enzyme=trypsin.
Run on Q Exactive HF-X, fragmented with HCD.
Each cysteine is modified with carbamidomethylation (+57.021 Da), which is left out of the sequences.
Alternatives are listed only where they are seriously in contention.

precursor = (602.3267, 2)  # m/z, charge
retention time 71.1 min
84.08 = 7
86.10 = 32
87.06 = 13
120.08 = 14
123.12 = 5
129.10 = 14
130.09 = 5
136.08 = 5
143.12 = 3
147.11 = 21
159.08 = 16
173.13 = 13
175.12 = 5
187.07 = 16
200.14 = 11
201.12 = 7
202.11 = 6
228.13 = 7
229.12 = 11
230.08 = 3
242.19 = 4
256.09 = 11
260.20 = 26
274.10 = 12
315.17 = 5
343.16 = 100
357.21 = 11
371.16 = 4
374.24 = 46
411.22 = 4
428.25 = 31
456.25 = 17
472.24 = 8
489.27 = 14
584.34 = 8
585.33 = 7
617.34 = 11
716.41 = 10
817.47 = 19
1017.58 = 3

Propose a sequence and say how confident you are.
- DASITVDELIK - 99%

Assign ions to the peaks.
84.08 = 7 [K-NH3 immonium]
86.10 = 32 [L/I immonium]
87.06 = 13 [none]
120.08 = 14 [none]
123.12 = 5 [none]
129.10 = 14 [y1-H2O]
130.09 = 5 [y1-NH3]
136.08 = 5 [none]
143.12 = 3 [none]
147.11 = 21 [y1]
159.08 = 16 [a2]
173.13 = 13 [none]
175.12 = 5 [none]
187.07 = 16 [b2]
200.14 = 11 [none]
201.12 = 7 [none]
202.11 = 6 [none]
228.13 = 7 [none]
229.12 = 11 [none]
230.08 = 3 [none]
242.19 = 4 [y2-H2O]
256.09 = 11 [b3-H2O]
260.20 = 26 [y2]
274.10 = 12 [b3]
315.17 = 5 [none]
343.16 = 100 [none]
357.21 = 11 [none]
371.16 = 4 [none]
374.24 = 46 [none]
411.22 = 4 [none]
428.25 = 31 [none]
456.25 = 17 [none]
472.24 = 8 [none]
489.27 = 14 [none]
584.34 = 8 [none]
585.33 = 7 [none]
617.34 = 11 [none]
716.41 = 10 [none]
817.47 = 19 [y7]
1017.58 = 3 [y9]

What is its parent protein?
Multifunctional fusion protein (tsf, D1J791), residues 167 to 177.

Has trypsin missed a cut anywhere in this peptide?
Zero.

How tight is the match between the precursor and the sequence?
The expected m/z is 602.3270, making the error -0.5 ppm.

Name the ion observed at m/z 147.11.
mz=147.11; ion=y1; description=the last residue (K), charge 1+